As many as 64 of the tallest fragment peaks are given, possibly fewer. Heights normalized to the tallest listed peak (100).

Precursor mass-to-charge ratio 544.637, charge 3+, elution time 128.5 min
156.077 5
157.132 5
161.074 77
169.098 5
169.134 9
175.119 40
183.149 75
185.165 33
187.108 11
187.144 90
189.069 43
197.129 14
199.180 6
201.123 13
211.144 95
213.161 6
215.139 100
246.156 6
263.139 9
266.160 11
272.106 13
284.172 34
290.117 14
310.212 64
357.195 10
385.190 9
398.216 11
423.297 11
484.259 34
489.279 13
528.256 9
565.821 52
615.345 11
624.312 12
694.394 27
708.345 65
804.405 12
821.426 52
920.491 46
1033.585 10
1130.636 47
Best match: GMTLVPLVLYFNHK
Match confidence: 99%
Modified residues: none
Matched intensity: 88%
Bonds covered: 9 of 13
Measured neutral mass: 1630.889 Da
Order not shown by the fragments: G1-M2, L4-V5, Y10-F11, H13-K14
Ions assigned:
156.077 5 n/a
157.132 5 n/a
161.074 77 a2+
169.098 5 n/a
169.134 9 internal VP-CO
175.119 40 n/a
183.149 75 internal PL-CO
185.165 33 internal LV-CO
187.108 11 n/a
187.144 90 internal TL-CO
189.069 43 b2+
197.129 14 internal VP
199.180 6 n/a
201.123 13 n/a
211.144 95 internal PL
213.161 6 internal LV
215.139 100 internal TL
246.156 6 n/a
263.139 9 n/a
266.160 11 y2-H2O+
272.106 13 b3-H2O+
284.172 34 y2+
290.117 14 b3+
310.212 64 internal LVP
357.195 10 n/a
385.190 9 b4-H2O+
398.216 11 y3+
423.297 11 internal LVPL
484.259 34 b5-H2O+
489.279 13 n/a
528.256 9 y4-NH3+
565.821 52 y9++
615.345 11 n/a
624.312 12 n/a
694.394 27 b7-H2O+
708.345 65 y5+
804.405 12 y6-NH3+
821.426 52 y6+
920.491 46 y7+
1033.585 10 y8+
1130.636 47 y9+

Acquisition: Organisms in this study: Alteromonas macleodii and Ruegeria pomeroyi DSS-3. Two copiotrophic marine bacteria, Ruegeria pomeroyi DSS-3 and Alteromonas macleodii MIT1002, were grown in batch culture on glucose, acetate, or both at equal carbon equivalents. Growth, uptake, respiration and gene and protein expression were followed through the growth cycle to understand determinants of bacterial growth and carbon use efficiency. Proteomes of biological triplicates were measured by label-free LC-MS/MS. Conditions of this sample: strain: DSS-3; material: cells; medium: acetate. Protein digestion was performed with trypsin. The instrument in this experiment was Orbitrap Fusion.